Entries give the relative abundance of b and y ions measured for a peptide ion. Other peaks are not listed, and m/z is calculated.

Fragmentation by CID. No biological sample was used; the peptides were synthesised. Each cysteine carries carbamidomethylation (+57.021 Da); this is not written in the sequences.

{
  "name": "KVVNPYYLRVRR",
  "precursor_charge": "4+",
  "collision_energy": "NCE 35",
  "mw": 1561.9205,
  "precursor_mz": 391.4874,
  "mz_array": [166.1137, 175.1190, 221.1446, 228.1707, 269.6710, 288.1838, 293.6984, 327.2391, 331.2201, 342.5383, 350.2405, 351.2027, 374.8892, 412.9035, 430.2885, 431.7721, 432.7343, 441.2820, 445.9263, 478.9491, 489.2764, 513.3038, 538.3348, 561.8302, 567.3269, 586.3896, 618.8516, 668.3859, 694.9117, 699.4736, 701.3981, 862.5370],
  "intensity_array": [1, 5, 1, 1, 1, 2, 1, 2, 1, 3, 10, 2, 100, 11, 1, 100, 51, 8, 31, 51, 1, 21, 8, 62, 1, 1, 28, 6, 1, 1, 1, 1],
  "label": ["y2 2+", "y1", "b4 2+", "b2", "b5 2+", "y6 3+", "y4 2+", "b3", "y2", "y7 3+", "y5 2+", "b6 2+", "y8 3+", "y9 3+", "y3", "y6 2+", "b7 2+", "b4", "y10 3+", "y11 3+", "b8 2+", "y7 2+", "b5", "y8 2+", "b9 2+", "y4", "y9 2+", "y10 2+", "b11 2+", "y5", "b6", "y6"]
}

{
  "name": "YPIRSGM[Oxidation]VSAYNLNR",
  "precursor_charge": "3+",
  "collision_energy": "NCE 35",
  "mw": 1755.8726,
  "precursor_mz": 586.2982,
  "mz_array": [175.1190, 261.1234, 265.6579, 289.1619, 309.1739, 337.6847, 340.1797, 374.2074, 375.6983, 402.2459, 411.2024, 419.2143, 460.7366, 468.7485, 504.2526, 516.2889, 530.3085, 539.7711, 542.2662, 570.7770, 614.2930, 617.3406, 621.3028, 674.3621, 678.3243, 679.3522, 692.3435, 734.8663, 748.8856, 750.3893, 791.8878, 797.4119, 821.3975, 837.4213, 920.4658, 936.4897, 1007.4979, 1078.5350, 1140.5466, 1241.5983, 1355.6412],
  "intensity_array": [4, 9, 2, 11, 2, 3, 11, 5, 6, 26, 25, 7, 30, 6, 51, 60, 25, 31, 24, 32, 8, 9, 17, 11, 33, 100, 20, 22, 53, 85, 11, 84, 28, 47, 14, 9, 6, 12, 1, 1, 1],
  "label": ["y1", "b2", "b4 2+", "y2", "b5 2+", "b6 2+", "y5 2+", "b3", "y6 2+", "y3", "b7 2+", "y7 2+", "b8 2+", "y8 2+", "b9 2+", "y4", "b4", "b10 2+", "y9 2+", "y10 2+", "y11 2+", "b5", "b11 2+", "b6", "b12 2+", "y5", "y12 2+", "b13 2+", "y13 2+", "y6", "b14 2+", "y14 2+", "b7", "y7", "b8", "y8", "b9", "b10", "y10", "b11", "b12"]
}

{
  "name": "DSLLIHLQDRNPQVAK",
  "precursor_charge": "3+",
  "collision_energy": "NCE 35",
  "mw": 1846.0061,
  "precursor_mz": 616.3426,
  "mz_array": [203.0663, 218.1499, 223.1421, 271.6685, 316.1503, 317.2183, 340.1923, 396.7343, 406.7405, 429.2344, 445.2769, 464.2540, 518.2771, 528.2833, 542.3184, 542.3297, 584.8253, 596.3276, 653.3491, 653.3547, 656.3726, 679.3774, 701.8755, 709.8968, 765.9048, 766.4388, 792.4614, 812.4737, 815.4390, 822.9808, 850.9576, 866.4968, 920.5200, 927.5007, 1035.5470, 1055.5592, 1168.6433, 1191.6481, 1305.6909, 1305.7021],
  "intensity_array": [1, 1, 1, 1, 9, 2, 1, 1, 4, 9, 2, 3, 2, 7, 6, 6, 17, 7, 77, 77, 3, 6, 5, 100, 7, 73, 5, 3, 9, 22, 8, 1, 1, 1, 2, 1, 1, 1, 1, 1],
  "label": ["b2", "y2", "y4 2+", "y5 2+", "b3", "y3", "b6 2+", "b7 2+", "y7 2+", "b4", "y4", "y8 2+", "b9 2+", "y9 2+", "b5", "y5", "y10 2+", "b10 2+", "b11 2+", "y11 2+", "y6", "b6", "b12 2+", "y12 2+", "b13 2+", "y13 2+", "b7", "y7", "b14 2+", "y14 2+", "b15 2+", "y15 2+", "b8", "y8", "b9", "y9", "y10", "b10", "b11", "y11"]
}

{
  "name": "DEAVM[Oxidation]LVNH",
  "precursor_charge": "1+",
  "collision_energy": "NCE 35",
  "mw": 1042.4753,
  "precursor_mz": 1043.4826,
  "mz_array": [316.1139, 369.1881, 415.1823, 482.2722, 562.2177, 629.3076, 675.3018, 728.3760, 774.3702, 799.4131, 888.4131, 928.4557],
  "intensity_array": [7, 21, 18, 26, 24, 53, 91, 26, 100, 54, 34, 59],
  "label": ["b3", "y3", "b4", "y4", "b5", "y5", "b6", "y6", "b7", "y7", "b8", "y8"]
}

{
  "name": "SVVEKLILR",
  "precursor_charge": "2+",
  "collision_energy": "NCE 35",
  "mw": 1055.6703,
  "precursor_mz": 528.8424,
  "mz_array": [175.1190, 187.1077, 257.6892, 272.1605, 286.1761, 288.2030, 321.7367, 328.7025, 385.2445, 386.2580, 401.2871, 415.2187, 435.7922, 485.3264, 514.3712, 543.3137, 642.4661, 656.3978, 769.4818, 771.5087, 870.5771, 882.5659, 969.6455],
  "intensity_array": [5, 30, 1, 1, 9, 8, 6, 1, 1, 3, 22, 6, 100, 9, 49, 2, 43, 10, 5, 47, 39, 5, 1],
  "label": ["y1", "b2", "y4 2+", "b5 2+", "b3", "y2", "y5 2+", "b6 2+", "b7 2+", "y6 2+", "y3", "b4", "y7 2+", "y8 2+", "y4", "b5", "y5", "b6", "b7", "y6", "y7", "b8", "y8"]
}

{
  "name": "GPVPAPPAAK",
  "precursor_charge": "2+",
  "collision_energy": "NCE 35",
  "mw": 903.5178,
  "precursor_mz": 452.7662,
  "mz_array": [147.1128, 155.0815, 218.1499, 242.1499, 254.1499, 277.6685, 289.1870, 326.1949, 351.2027, 375.7291, 386.2398, 422.2398, 483.2926, 519.2925, 554.3297, 616.3453, 651.3824, 687.3824, 750.4509, 758.4196],
  "intensity_array": [1, 11, 1, 1, 33, 1, 1, 32, 1, 7, 1, 2, 3, 1, 2, 1, 100, 1, 2, 1],
  "label": ["y1", "b2", "y2", "y5 2+", "b3", "y6 2+", "y3", "y7 2+", "b4", "y8 2+", "y4", "b5", "y5", "b6", "y6", "b7", "y7", "b8", "y8", "b9"]
}